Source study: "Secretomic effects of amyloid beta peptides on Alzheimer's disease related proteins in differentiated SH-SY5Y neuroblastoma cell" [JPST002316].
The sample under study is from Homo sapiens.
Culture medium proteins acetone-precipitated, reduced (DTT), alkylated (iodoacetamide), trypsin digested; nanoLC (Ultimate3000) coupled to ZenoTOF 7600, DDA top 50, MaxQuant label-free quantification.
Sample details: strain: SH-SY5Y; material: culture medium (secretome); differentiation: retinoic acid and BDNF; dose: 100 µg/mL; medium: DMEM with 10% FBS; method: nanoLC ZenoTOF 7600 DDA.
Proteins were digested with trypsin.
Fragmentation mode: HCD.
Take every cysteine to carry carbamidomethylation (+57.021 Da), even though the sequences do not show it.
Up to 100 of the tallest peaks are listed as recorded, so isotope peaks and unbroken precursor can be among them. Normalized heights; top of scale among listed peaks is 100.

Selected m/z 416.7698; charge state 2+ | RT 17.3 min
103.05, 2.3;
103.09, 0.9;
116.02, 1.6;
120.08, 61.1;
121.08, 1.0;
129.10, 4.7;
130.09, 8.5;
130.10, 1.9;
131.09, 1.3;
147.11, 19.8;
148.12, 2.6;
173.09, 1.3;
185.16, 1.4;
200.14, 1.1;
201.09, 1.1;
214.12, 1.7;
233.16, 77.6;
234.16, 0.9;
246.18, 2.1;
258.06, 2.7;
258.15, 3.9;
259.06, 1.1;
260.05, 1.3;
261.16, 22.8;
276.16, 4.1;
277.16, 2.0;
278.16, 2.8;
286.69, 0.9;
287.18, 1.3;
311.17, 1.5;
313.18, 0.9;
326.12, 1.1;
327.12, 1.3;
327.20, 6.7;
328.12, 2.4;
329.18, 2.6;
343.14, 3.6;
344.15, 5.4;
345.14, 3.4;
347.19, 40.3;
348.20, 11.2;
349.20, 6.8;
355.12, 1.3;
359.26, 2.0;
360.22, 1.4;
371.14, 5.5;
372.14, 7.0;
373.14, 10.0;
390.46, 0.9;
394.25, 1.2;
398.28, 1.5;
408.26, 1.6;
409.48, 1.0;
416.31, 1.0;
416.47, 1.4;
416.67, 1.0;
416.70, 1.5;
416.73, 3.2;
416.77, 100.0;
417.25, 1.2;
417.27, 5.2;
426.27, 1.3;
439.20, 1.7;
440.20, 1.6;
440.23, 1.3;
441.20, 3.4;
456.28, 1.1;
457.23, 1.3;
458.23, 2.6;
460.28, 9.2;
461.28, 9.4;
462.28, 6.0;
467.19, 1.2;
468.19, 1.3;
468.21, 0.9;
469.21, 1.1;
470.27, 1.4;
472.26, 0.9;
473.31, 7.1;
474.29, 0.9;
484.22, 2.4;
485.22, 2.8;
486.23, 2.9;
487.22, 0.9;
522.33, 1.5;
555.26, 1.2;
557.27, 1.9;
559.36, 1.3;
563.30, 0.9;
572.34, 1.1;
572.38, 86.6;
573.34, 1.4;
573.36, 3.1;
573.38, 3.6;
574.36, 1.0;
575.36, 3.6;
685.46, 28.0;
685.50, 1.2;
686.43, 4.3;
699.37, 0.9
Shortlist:
1. FLVNLVK (near certain, 99%)
Modified residues: none
Molecular formula: C41H69N9O9
Monoisotopic mass: 831.5218 Da
Error: +3.9 ppm
Protein: Afamin (AFM, P43652)
Protein positions: 550-556
Species: Homo sapiens
Marked peaks: 416.77 precursor(2+), 572.38 y5, 233.16 a2, 120.08 imm. F, 685.46 y6, 261.16 b2, 147.11 y1, 130.09 y1-NH3, 473.31 y4, 327.20 int. LVN, 417.27 precursor(2+) M+1, 129.10 y1-H2O, 573.38 y5 M+1, 148.12 y1 M+1, 246.18 y2, 359.26 y3, 214.12 int. VN, 408.26 precursor-NH3(2+), 131.09 y1-NH3 M+1, 426.27 int. VNLV, 456.28 y4-NH3, 121.08 imm. F M+1, 286.69 y5(2+)